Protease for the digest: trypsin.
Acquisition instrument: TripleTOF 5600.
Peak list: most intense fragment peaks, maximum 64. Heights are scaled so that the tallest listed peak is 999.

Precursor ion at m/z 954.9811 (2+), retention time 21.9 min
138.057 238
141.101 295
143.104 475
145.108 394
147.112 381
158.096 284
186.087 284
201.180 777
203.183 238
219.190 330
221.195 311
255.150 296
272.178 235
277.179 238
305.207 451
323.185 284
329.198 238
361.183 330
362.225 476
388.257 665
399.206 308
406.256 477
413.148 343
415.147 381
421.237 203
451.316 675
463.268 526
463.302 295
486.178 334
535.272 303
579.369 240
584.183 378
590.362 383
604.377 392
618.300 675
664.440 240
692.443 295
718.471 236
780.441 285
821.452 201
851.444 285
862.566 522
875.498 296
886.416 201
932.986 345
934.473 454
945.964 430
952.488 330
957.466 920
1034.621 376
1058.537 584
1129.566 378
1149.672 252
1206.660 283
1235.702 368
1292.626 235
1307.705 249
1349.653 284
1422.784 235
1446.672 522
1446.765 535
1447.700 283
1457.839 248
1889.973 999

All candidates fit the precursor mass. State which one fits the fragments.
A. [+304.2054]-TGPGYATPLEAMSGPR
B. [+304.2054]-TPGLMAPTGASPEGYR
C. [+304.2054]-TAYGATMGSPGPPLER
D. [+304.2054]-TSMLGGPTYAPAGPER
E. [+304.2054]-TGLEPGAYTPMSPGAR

Option A, [+304.2054]-TGPGYATPLEAMSGPR. b and y ions that find a matching peak: 10 for A, 3 for B, 1 for C, 3 for D and 2 for E.

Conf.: secure
Annotation: 329.198 [y3] | 399.206 [y4-NH3] | 406.256 [b1] | 618.300 [y6] | 851.444 [b6] | 952.488 [b7] | 957.466 [y9] | 1058.537 [y10] | 1129.566 [y11] | 1292.626 [y12] | 1349.653 [y13]